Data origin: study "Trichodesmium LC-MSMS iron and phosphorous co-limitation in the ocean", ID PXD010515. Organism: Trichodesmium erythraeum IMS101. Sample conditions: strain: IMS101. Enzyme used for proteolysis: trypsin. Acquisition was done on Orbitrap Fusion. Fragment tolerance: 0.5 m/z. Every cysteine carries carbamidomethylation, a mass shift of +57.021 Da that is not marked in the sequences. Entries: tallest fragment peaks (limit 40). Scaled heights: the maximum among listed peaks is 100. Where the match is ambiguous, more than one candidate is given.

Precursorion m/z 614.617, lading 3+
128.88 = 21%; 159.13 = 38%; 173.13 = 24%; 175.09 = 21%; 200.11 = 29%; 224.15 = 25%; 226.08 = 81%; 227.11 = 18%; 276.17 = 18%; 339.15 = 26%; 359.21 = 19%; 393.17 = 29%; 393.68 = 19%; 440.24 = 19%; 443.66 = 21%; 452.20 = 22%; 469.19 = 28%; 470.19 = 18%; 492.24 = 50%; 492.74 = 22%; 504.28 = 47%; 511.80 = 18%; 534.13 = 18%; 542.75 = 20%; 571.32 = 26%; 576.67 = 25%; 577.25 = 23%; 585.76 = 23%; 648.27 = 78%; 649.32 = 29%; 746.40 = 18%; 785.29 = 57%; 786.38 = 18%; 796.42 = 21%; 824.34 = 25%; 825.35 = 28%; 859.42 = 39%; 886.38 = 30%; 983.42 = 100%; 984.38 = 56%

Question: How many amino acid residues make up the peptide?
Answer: 14 residues long.

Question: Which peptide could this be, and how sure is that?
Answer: ENKDWWPTHCEALR 0.99

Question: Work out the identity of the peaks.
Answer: {"159.13": "imm. W", "175.09": "y1", "226.08": "b2-H2O", "359.21": "y3", "443.66": "y7++", "469.19": "b4-H2O", "492.24": "y8++", "585.76": "y9++", "648.27": "y5", "649.32": "y5 M+1", "785.29": "y6", "786.38": "y6 M+1", "825.35": "b13-H2O++", "859.42": "b6", "886.38": "y7", "983.42": "y8", "984.38": "y8 M+1"}

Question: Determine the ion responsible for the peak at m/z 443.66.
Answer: Assignment for m/z 443.66: y7++, i.e. the last 7 residues (THCEALR), charge 2+.

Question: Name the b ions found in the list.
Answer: b6.

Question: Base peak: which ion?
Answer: The peak at m/z 983.42 is the ion y8, which here means the last 8 residues (PTHCEALR), charge 1+.